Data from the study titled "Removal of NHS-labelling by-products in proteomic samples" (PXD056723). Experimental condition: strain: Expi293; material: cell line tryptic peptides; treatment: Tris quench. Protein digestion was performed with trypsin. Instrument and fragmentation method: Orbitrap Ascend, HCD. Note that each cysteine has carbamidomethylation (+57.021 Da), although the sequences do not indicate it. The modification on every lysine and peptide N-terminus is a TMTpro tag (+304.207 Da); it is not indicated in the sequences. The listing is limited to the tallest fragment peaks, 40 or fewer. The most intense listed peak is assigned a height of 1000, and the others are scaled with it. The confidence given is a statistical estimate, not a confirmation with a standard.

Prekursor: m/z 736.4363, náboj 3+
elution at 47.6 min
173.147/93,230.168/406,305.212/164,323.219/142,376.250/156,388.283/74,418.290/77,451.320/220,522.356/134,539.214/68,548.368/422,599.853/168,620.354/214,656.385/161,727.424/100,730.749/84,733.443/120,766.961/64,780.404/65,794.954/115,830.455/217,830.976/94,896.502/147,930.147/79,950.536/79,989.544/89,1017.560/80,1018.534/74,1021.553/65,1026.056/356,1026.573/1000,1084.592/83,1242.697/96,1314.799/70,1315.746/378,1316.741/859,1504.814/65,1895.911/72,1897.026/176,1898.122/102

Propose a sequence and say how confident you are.
* LKSTCIYGGAPK: 99%

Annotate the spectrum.
548.37 (y2), 451.32 (y1), 830.46 (b10(2+)), 599.85 (b5(2+)), 305.21 (whole tag), 656.39 (b6(2+)), 896.50 (y6), 733.44 (y5), 794.95 (b9(2+)), 730.75 (parent-NH3(3+)), 418.29 (b1)